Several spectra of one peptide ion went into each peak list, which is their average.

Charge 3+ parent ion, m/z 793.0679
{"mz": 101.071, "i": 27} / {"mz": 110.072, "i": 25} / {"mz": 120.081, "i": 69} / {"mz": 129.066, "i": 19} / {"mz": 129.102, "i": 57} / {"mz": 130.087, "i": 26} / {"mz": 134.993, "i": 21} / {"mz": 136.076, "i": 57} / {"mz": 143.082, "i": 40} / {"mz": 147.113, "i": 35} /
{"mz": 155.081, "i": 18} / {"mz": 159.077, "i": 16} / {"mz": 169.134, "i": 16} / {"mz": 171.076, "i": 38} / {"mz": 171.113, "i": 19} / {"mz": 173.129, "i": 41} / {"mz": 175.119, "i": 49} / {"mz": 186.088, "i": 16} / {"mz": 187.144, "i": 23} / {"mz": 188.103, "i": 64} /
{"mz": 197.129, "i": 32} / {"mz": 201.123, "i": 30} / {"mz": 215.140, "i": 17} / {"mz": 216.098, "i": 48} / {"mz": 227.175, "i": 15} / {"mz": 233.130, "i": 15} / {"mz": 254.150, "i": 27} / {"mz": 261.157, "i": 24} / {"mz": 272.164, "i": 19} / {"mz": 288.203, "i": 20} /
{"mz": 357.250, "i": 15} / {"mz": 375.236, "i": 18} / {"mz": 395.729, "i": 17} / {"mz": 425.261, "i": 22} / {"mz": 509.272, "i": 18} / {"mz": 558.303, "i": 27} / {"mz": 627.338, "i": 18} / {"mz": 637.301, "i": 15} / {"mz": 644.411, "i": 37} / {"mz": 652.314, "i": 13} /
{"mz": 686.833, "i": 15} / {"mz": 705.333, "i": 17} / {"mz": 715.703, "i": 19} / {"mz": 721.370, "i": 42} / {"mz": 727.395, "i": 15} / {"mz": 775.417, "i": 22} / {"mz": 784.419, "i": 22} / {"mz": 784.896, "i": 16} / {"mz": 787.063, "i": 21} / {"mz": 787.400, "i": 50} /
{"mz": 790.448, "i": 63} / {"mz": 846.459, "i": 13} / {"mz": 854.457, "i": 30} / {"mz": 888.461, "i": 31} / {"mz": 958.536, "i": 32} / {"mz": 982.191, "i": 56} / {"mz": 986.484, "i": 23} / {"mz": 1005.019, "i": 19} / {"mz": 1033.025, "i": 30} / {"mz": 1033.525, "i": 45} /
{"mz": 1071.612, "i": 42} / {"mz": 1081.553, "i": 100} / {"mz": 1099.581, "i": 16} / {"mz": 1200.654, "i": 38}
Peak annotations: {"y1": 147.11, "y2": 261.16, "y4": 509.27, "y7": 790.45, "y7^2": 395.73, "y15^2": 888.46, "y18^2": 1033.03, "y19^2": 1081.55, "y19^3": 721.37, "b2": 216.10, "y1-18": 129.10, "y1-17": 130.09, "a2": 188.10, "p-18^3": 787.06, "p-17^3": 787.40, "immonium F": 120.08, "y18^2 M+1": 1033.53}
Match: NTPGTMMILRDEEVPALFTNK (confidence 90%)
Modifications: none | Molecular formula: C103H169N27O33S2 | Bond coverage: 7 of 20 | Order not shown by the fragments: N1-T2, G4-M6, M7-V14, P15-L17, F18-T19

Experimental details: Organism of origin: Escherichia coli. The fragmentation method was HCD.